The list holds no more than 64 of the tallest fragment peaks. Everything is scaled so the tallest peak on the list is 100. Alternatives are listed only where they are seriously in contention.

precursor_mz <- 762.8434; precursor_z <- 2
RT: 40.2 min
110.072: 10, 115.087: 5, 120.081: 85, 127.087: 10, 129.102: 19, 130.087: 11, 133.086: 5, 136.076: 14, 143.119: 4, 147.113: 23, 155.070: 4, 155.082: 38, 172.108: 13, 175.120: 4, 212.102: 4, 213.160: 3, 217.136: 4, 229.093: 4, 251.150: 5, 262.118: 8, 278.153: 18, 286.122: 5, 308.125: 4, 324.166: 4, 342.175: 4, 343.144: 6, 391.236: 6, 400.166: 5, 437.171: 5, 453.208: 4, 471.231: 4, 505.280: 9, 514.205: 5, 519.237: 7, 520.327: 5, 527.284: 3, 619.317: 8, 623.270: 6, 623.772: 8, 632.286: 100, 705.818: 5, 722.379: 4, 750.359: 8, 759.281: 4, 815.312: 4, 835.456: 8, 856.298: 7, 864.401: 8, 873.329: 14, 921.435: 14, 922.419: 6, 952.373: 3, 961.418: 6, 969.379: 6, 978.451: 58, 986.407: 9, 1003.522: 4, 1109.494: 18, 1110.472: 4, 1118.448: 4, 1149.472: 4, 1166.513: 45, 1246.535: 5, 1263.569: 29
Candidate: GGFPGMGGNMNNLMK
ID confidence: 0.99
Chemical formula: C63H101N19O19S3; Share of listed intensity explained: 75%; Backbone bonds with an ion: 13 of 14; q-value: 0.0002; Species: Anaerostipes caccae
Peak identities:
120.08  Imm-F
127.09  internal PG-CO
129.10  y1-H2O+
130.09  y1-NH3+
147.11  y1+
155.08  internal PG
229.09  internal NN
262.12  b3+
278.15  y2+
286.12  internal PGM
342.18  internal NNL
343.14  internal PGMG
391.24  y3+
400.17  internal PGMGG
505.28  y4+
514.21  internal PGMGGN
619.32  y5+
623.77  y12-NH3++
632.29  y12++
705.82  y13++
750.36  y6+
864.40  y7+
921.44  y8+
961.42  y9-NH3+
978.45  y9+
1109.49  y10+
1149.47  y11-NH3+
1166.51  y11+
1246.54  y12-NH3+
1263.57  y12+

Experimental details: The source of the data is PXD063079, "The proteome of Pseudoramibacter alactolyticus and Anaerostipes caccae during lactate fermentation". Species in the dataset: Anaerostipes caccae and Pseudoramibacter alactolyticus. Mid-exponential cell pellets lysed by bead beating in deoxycholate/B-PER, TCA precipitation, reduction/alkylation, trypsin digestion, C18 tip cleanup; label-free nanoLC-MS/MS on Q Exactive, C18, positive mode, Top10 DDA. Experimental condition: material: cells; time: mid-exponential phase. The peptides come from proteins digested with trypsin. Precursors were fragmented using HCD; instrument: Q Exactive.